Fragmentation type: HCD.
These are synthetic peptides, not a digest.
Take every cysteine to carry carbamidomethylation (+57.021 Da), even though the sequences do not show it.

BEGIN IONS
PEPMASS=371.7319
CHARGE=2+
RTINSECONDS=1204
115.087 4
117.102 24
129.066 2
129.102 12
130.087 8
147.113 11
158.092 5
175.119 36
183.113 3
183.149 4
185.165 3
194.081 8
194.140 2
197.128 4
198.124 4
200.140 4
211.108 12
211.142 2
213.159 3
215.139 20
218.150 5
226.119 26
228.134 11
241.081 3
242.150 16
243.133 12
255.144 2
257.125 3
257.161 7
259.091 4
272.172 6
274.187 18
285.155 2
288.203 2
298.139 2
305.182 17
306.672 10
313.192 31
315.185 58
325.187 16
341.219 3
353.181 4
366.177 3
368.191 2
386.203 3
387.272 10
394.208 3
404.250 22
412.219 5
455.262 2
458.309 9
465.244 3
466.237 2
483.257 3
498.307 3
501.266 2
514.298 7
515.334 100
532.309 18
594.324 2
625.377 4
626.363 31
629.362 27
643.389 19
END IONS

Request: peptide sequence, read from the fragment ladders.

At charge 2+, a precursor m/z of 371.7319 gives a neutral mass of 741.449 Da.

The y-ion series, read from the C-terminus, with a start of 19.018 (water plus a proton):
y1 175.119: +156.101 = R
y2 274.187: +99.068 = V
y3 387.272: +113.085 = L/I
y4 458.309: +71.037 = A
y5 515.334: +57.025 = G
y6 643.389: +128.055 = Q
Last y -> MH+ (whole peptide): 99.07 = V

b series, read from the N-terminus, beginning at a proton (1.007):
b2 228.134: +227.127 = a gap that may be A + R, or L/I + N, or Q + V (this step gives no order)
b3 285.155: +57.021 = G

VQGALVR, calculated mass 741.450 Da, is the peptide that was matched. Caveat: nothing in these steps tells L from I.

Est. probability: 99%
Matched peaks: 515.334 -> y(5), 175.119 -> y(1), 626.363 -> y(6)-NH3, 643.389 -> y(6), 274.187 -> y(2), 242.150 -> internal-GAL, 211.108 -> b(2)-NH3, 228.134 -> b(2), 387.272 -> y(3), 458.309 -> y(4), 257.161 -> a(3), 158.092 -> y(1)-NH3, 200.140 -> a(2), 341.219 -> internal-GALV, 498.307 -> y(5)-NH3, 257.125 -> internal-QGA, 285.155 -> b(3)
Probable second peptide in the scan: LPQVSAK (2+, m/z 371.73): 147.113 -> y(1), 218.150 -> y(2), 305.182 -> y(3), 404.250 -> y(4), 532.309 -> y(5), 629.362 -> y(6)